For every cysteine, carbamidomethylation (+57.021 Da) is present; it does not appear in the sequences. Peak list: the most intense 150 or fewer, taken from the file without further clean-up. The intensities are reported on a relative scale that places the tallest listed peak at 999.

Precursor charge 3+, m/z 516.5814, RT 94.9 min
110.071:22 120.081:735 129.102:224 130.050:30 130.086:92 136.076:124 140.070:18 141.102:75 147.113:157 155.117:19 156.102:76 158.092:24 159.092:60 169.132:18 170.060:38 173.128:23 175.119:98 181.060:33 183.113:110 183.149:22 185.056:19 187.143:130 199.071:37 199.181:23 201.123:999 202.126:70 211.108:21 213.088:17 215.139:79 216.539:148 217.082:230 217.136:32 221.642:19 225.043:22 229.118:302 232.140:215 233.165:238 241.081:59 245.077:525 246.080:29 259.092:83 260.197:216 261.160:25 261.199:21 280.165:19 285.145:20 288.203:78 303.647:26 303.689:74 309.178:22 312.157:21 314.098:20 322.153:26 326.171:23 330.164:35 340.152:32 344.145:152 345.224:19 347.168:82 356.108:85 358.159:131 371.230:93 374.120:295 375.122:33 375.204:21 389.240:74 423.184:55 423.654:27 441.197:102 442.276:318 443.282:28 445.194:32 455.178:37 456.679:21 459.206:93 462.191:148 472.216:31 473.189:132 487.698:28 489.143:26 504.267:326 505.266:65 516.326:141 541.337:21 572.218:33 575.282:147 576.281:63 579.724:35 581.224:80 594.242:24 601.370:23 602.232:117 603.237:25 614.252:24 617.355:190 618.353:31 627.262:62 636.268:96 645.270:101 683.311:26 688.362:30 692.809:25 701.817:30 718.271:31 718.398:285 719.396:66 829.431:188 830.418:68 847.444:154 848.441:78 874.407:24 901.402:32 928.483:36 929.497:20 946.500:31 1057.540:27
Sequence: DIDEEVETLDELK
P(correct): 99%
Theoretical neutral mass: 1546.7250 Da
Mass error: -1.7 ppm
Share of listed intensity explained: 46%
Bonds covered: 11 of 12
Species: Streptococcus mutans
Order taken from the database: D1-I2
Fragment assignments: 129.102 [y1-H2O], 130.086 [y1-NH3], 147.113 [y1], 201.123 [a2], 202.126 [a2 M+1], 211.108 [b2-H2O], 229.118 [b2], 260.197 [y2], 261.199 [y2 M+1], 309.178 [y5^2], 312.157 [int VET-H2O], 330.164 [int VET], 340.152 [int IDE-H2O], 344.145 [b3], 356.108 [int DEE-H2O], 358.159 [int IDE], 371.230 [y3-H2O], 374.120 [int DEE], 375.122 [int DEE M+1], 389.240 [y3], 445.194 [a4], 455.178 [b4-H2O], 459.206 [int EVET], 473.189 [b4], 504.267 [y4], 505.266 [y4 M+1], 602.232 [b5], 603.237 [b5 M+1], 617.355 [y5], 618.353 [y5 M+1], 718.398 [y6], 719.396 [y6 M+1], 829.431 [y7-H2O], 830.418 [y7-NH3], 847.444 [y7], 848.441 [y7 M+1], 1057.540 [y9-H2O]

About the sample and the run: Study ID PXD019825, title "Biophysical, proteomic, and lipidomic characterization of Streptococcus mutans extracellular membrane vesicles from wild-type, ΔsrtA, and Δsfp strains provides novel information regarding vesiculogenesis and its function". The sample was taken from Streptococcus mutans serotype C. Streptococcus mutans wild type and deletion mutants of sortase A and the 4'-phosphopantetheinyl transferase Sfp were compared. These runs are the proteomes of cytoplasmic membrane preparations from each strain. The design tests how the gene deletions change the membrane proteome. The sample: material: cytoplasmic membrane; medium: Terleckyj defined medium; genotype: wild type. The proteins were cleaved with trypsin. Instrument of acquisition: Q Exactive HF.